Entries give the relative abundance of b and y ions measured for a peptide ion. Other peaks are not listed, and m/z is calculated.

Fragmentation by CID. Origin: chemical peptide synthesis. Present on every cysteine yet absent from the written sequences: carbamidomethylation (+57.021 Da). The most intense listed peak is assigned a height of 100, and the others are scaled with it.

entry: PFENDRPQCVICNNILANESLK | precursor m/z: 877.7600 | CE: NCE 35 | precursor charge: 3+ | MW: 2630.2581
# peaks
Peak: 347.23, Intensity: 5 (y3)
Peak: 374.17, Intensity: 4 (b3)
Peak: 387.72, Intensity: 1 (y7^2+)
Peak: 428.70, Intensity: 2 (b7^2+)
Peak: 444.26, Intensity: 1 (y8^2+)
Peak: 476.27, Intensity: 4 (y4)
Peak: 488.21, Intensity: 4 (b4)
Peak: 492.73, Intensity: 3 (b8^2+)
Peak: 501.28, Intensity: 3 (y9^2+)
Peak: 558.31, Intensity: 4 (y10^2+)
Peak: 572.75, Intensity: 13 (b9^2+)
Peak: 590.31, Intensity: 16 (y5)
Peak: 603.24, Intensity: 11 (b5)
Peak: 622.28, Intensity: 48 (b10^2+)
Peak: 638.32, Intensity: 10 (y11^2+)
Peak: 661.35, Intensity: 37 (y6)
Peak: 678.82, Intensity: 20 (b11^2+)
Peak: 694.86, Intensity: 6 (y12^2+)
Peak: 744.40, Intensity: 8 (y13^2+)
Peak: 758.84, Intensity: 12 (b12^2+)
Peak: 759.34, Intensity: 24 (b6)
Peak: 774.44, Intensity: 100 (y7)
Peak: 815.86, Intensity: 27 (b13^2+)
Peak: 824.41, Intensity: 17 (y14^2+)
Peak: 856.39, Intensity: 31 (b7)
Peak: 887.52, Intensity: 21 (y8)
Peak: 888.44, Intensity: 9 (y15^2+)
Peak: 929.42, Intensity: 66 (b15^2+)
Peak: 936.97, Intensity: 12 (y16^2+)
Peak: 984.45, Intensity: 12 (b8)
Peak: 985.96, Intensity: 14 (b16^2+)
Peak: 1001.56, Intensity: 21 (y9)
Peak: 1015.02, Intensity: 21 (y17^2+)
Peak: 1021.48, Intensity: 14 (b17^2+)
Peak: 1072.53, Intensity: 7 (y18^2+)
Peak: 1078.50, Intensity: 9 (b18^2+)
Peak: 1115.61, Intensity: 25 (y10)
Peak: 1129.55, Intensity: 17 (y19^2+)
Peak: 1143.03, Intensity: 7 (b19^2+)
Peak: 1144.48, Intensity: 6 (b9)
Peak: 1186.54, Intensity: 8 (b20^2+)
Peak: 1194.08, Intensity: 39 (y20^2+)
Peak: 1243.08, Intensity: 1 (b21^2+)
Peak: 1243.55, Intensity: 26 (b10)
Peak: 1267.61, Intensity: 11 (y21^2+)
Peak: 1275.64, Intensity: 40 (y11)
Peak: 1356.64, Intensity: 22 (b11)
Peak: 1388.72, Intensity: 13 (y12)
Peak: 1487.79, Intensity: 1 (y13)
Peak: 1516.67, Intensity: 1 (b12)
Peak: 1630.71, Intensity: 1 (b13)

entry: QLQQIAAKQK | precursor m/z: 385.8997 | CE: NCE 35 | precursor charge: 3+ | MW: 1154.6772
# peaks
Peak: 147.11, Intensity: 13 (y1)
Peak: 237.66, Intensity: 13 (y4^2+)
Peak: 242.15, Intensity: 7 (b2)
Peak: 273.17, Intensity: 100 (y5^2+)
Peak: 275.17, Intensity: 20 (y2)
Peak: 329.72, Intensity: 73 (y6^2+)
Peak: 370.21, Intensity: 7 (b3)
Peak: 393.75, Intensity: 87 (y7^2+)
Peak: 403.27, Intensity: 13 (y3)
Peak: 457.77, Intensity: 73 (y8^2+)
Peak: 474.30, Intensity: 60 (y4)
Peak: 505.29, Intensity: 47 (b9^2+)
Peak: 514.32, Intensity: 20 (y9^2+)
Peak: 545.34, Intensity: 80 (y5)

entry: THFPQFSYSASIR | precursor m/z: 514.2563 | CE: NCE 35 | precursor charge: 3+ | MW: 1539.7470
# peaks
Peak: 175.12, Intensity: 2 (y1)
Peak: 223.64, Intensity: 3 (y4^2+)
Peak: 239.11, Intensity: 5 (b2)
Peak: 267.16, Intensity: 5 (y5^2+)
Peak: 288.20, Intensity: 6 (y2)
Peak: 306.15, Intensity: 10 (b5^2+)
Peak: 348.69, Intensity: 22 (y6^2+)
Peak: 375.24, Intensity: 40 (y3)
Peak: 379.68, Intensity: 11 (b6^2+)
Peak: 386.18, Intensity: 5 (b3)
Peak: 392.20, Intensity: 16 (y7^2+)
Peak: 423.20, Intensity: 60 (b7^2+)
Peak: 446.27, Intensity: 50 (y4)
Peak: 465.74, Intensity: 15 (y8^2+)
Peak: 504.73, Intensity: 17 (b8^2+)
Peak: 533.30, Intensity: 100 (y5)
Peak: 548.25, Intensity: 42 (b9^2+)
Peak: 578.29, Intensity: 2 (y10^2+)
Peak: 583.77, Intensity: 13 (b10^2+)
Peak: 611.29, Intensity: 23 (b5)
Peak: 627.28, Intensity: 7 (b11^2+)
Peak: 651.83, Intensity: 4 (y11^2+)
Peak: 683.82, Intensity: 4 (b12^2+)
Peak: 696.37, Intensity: 48 (y6)
Peak: 758.36, Intensity: 18 (b6)
Peak: 783.40, Intensity: 18 (y7)
Peak: 845.39, Intensity: 15 (b7)
Peak: 930.47, Intensity: 6 (y8)
Peak: 1008.46, Intensity: 5 (b8)

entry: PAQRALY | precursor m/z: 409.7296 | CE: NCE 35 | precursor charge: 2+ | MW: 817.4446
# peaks
Peak: 169.10, Intensity: 18 (b2)
Peak: 182.08, Intensity: 35 (y1)
Peak: 227.13, Intensity: 6 (b4^2+)
Peak: 262.65, Intensity: 15 (b5^2+)
Peak: 295.17, Intensity: 9 (y2)
Peak: 297.16, Intensity: 6 (b3)
Peak: 319.19, Intensity: 100 (b6^2+)
Peak: 361.20, Intensity: 2 (y6^2+)
Peak: 366.20, Intensity: 3 (y3)
Peak: 453.26, Intensity: 8 (b4)
Peak: 522.30, Intensity: 17 (y4)
Peak: 524.29, Intensity: 27 (b5)
Peak: 637.38, Intensity: 61 (b6)
Peak: 650.36, Intensity: 63 (y5)
Peak: 721.40, Intensity: 35 (y6)

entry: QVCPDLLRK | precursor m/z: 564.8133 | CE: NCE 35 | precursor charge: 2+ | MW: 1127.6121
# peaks
Peak: 371.23, Intensity: 40 (y6^2+)
Peak: 388.16, Intensity: 20 (b3)
Peak: 451.25, Intensity: 60 (y7^2+)
Peak: 491.76, Intensity: 60 (b8^2+)
Peak: 500.78, Intensity: 20 (y8^2+)
Peak: 529.38, Intensity: 80 (y4)
Peak: 741.46, Intensity: 100 (y6)
Peak: 901.49, Intensity: 80 (y7)

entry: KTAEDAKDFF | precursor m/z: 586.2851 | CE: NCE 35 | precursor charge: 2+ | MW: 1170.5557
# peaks
Peak: 230.15, Intensity: 2 (b2)
Peak: 313.15, Intensity: 8 (y2)
Peak: 428.18, Intensity: 4 (y3)
Peak: 430.23, Intensity: 6 (b4)
Peak: 471.71, Intensity: 33 (y8^2+)
Peak: 503.75, Intensity: 33 (b9^2+)
Peak: 522.24, Intensity: 4 (y9^2+)
Peak: 545.26, Intensity: 14 (b5)
Peak: 556.28, Intensity: 10 (y4)
Peak: 616.29, Intensity: 6 (b6)
Peak: 627.31, Intensity: 10 (y5)
Peak: 742.34, Intensity: 6 (y6)
Peak: 744.39, Intensity: 16 (b7)
Peak: 859.42, Intensity: 10 (b8)
Peak: 871.38, Intensity: 2 (y7)
Peak: 942.42, Intensity: 100 (y8)
Peak: 1006.48, Intensity: 2 (b9)
Peak: 1043.47, Intensity: 20 (y9)

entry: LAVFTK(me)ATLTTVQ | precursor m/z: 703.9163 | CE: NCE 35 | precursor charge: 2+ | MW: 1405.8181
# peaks
Peak: 246.14, Intensity: 11 (y2)
Peak: 284.20, Intensity: 4 (b3)
Peak: 347.19, Intensity: 15 (y3)
Peak: 431.27, Intensity: 2 (b4)
Peak: 448.24, Intensity: 38 (y4)
Peak: 480.30, Intensity: 1 (b9^2+)
Peak: 530.82, Intensity: 1 (b10^2+)
Peak: 532.31, Intensity: 2 (b5)
Peak: 561.32, Intensity: 18 (y5)
Peak: 562.32, Intensity: 6 (y10^2+)
Peak: 581.35, Intensity: 11 (b11^2+)
Peak: 611.86, Intensity: 4 (y11^2+)
Peak: 630.88, Intensity: 31 (b12^2+)
Peak: 662.37, Intensity: 8 (y6)
Peak: 674.42, Intensity: 16 (b6)
Peak: 733.41, Intensity: 6 (y7)
Peak: 745.46, Intensity: 12 (b7)
Peak: 846.51, Intensity: 23 (b8)
Peak: 875.52, Intensity: 2 (y8)
Peak: 959.59, Intensity: 73 (b9)
Peak: 976.57, Intensity: 5 (y9)
Peak: 1060.64, Intensity: 55 (b10)
Peak: 1123.64, Intensity: 5 (y10)
Peak: 1161.69, Intensity: 30 (b11)
Peak: 1260.76, Intensity: 100 (b12)

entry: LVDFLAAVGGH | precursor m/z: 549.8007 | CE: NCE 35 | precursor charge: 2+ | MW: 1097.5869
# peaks
Peak: 156.08, Intensity: 3 (y1)
Peak: 213.16, Intensity: 23 (b2)
Peak: 256.13, Intensity: 1 (y6^2+)
Peak: 270.12, Intensity: 27 (y3)
Peak: 312.68, Intensity: 1 (y7^2+)
Peak: 328.19, Intensity: 14 (b3)
Peak: 369.19, Intensity: 28 (y4)
Peak: 386.21, Intensity: 1 (y8^2+)
Peak: 440.23, Intensity: 42 (y5)
Peak: 475.26, Intensity: 19 (b4)
Peak: 493.26, Intensity: 4 (y10^2+)
Peak: 511.26, Intensity: 70 (y6)
Peak: 588.34, Intensity: 36 (b5)
Peak: 624.35, Intensity: 29 (y7)
Peak: 659.38, Intensity: 28 (b6)
Peak: 730.41, Intensity: 26 (b7)
Peak: 771.41, Intensity: 16 (y8)
Peak: 829.48, Intensity: 32 (b8)
Peak: 886.44, Intensity: 100 (y9)
Peak: 943.52, Intensity: 3 (b10)
Peak: 985.51, Intensity: 1 (y10)

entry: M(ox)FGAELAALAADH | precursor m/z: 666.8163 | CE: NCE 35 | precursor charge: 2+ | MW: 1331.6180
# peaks
Peak: 271.10, Intensity: 16 (y2)
Peak: 295.11, Intensity: 34 (b2)
Peak: 342.14, Intensity: 30 (y3)
Peak: 352.13, Intensity: 32 (b3)
Peak: 413.18, Intensity: 76 (y4)
Peak: 423.17, Intensity: 30 (b4)
Peak: 491.25, Intensity: 2 (y10^2+)
Peak: 526.26, Intensity: 63 (y5)
Peak: 552.21, Intensity: 45 (b5)
Peak: 593.30, Intensity: 1 (y12^2+)
Peak: 597.30, Intensity: 92 (y6)
Peak: 736.33, Intensity: 46 (b7)
Peak: 781.42, Intensity: 89 (y8)
Peak: 807.37, Intensity: 34 (b8)
Peak: 910.46, Intensity: 86 (y9)
Peak: 920.45, Intensity: 58 (b9)
Peak: 981.50, Intensity: 36 (y10)
Peak: 991.49, Intensity: 34 (b10)
Peak: 1038.52, Intensity: 100 (y11)
Peak: 1062.53, Intensity: 9 (b11)
Peak: 1177.56, Intensity: 9 (b12)
Peak: 1185.59, Intensity: 5 (y12)

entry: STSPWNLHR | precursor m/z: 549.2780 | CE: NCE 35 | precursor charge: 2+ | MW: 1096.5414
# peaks
Peak: 175.12, Intensity: 5 (y1)
Peak: 189.09, Intensity: 2 (b2)
Peak: 312.18, Intensity: 12 (y2)
Peak: 363.20, Intensity: 5 (y5^2+)
Peak: 411.72, Intensity: 100 (y6^2+)
Peak: 425.26, Intensity: 7 (y3)
Peak: 455.24, Intensity: 68 (y7^2+)
Peak: 505.76, Intensity: 6 (y8^2+)
Peak: 539.30, Intensity: 18 (y4)
Peak: 725.38, Intensity: 8 (y5)
Peak: 786.38, Intensity: 2 (b7)
Peak: 822.44, Intensity: 47 (y6)
Peak: 909.47, Intensity: 14 (y7)
Peak: 923.44, Intensity: 10 (b8)

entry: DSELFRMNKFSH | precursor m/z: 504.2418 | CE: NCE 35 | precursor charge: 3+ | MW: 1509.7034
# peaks
Peak: 156.08, Intensity: 7 (y1)
Peak: 203.07, Intensity: 7 (b2)
Peak: 243.11, Intensity: 4 (y2)
Peak: 259.64, Intensity: 3 (y4^2+)
Peak: 316.66, Intensity: 1 (y5^2+)
Peak: 332.11, Intensity: 7 (b3)
Peak: 374.68, Intensity: 2 (b6^2+)
Peak: 382.18, Intensity: 2 (y6^2+)
Peak: 390.18, Intensity: 10 (y3)
Peak: 440.21, Intensity: 4 (b7^2+)
Peak: 445.19, Intensity: 5 (b4)
Peak: 460.23, Intensity: 32 (y7^2+)
Peak: 497.23, Intensity: 2 (b8^2+)
Peak: 518.27, Intensity: 3 (y4)
Peak: 533.77, Intensity: 46 (y8^2+)
Peak: 561.27, Intensity: 2 (b9^2+)
Peak: 590.31, Intensity: 57 (y9^2+)
Peak: 592.26, Intensity: 3 (b5)
Peak: 632.32, Intensity: 5 (y5)
Peak: 634.81, Intensity: 5 (b10^2+)
Peak: 654.83, Intensity: 100 (y10^2+)
Peak: 678.32, Intensity: 13 (b11^2+)
Peak: 698.35, Intensity: 7 (y11^2+)
Peak: 748.36, Intensity: 2 (b6)
Peak: 763.36, Intensity: 3 (y6)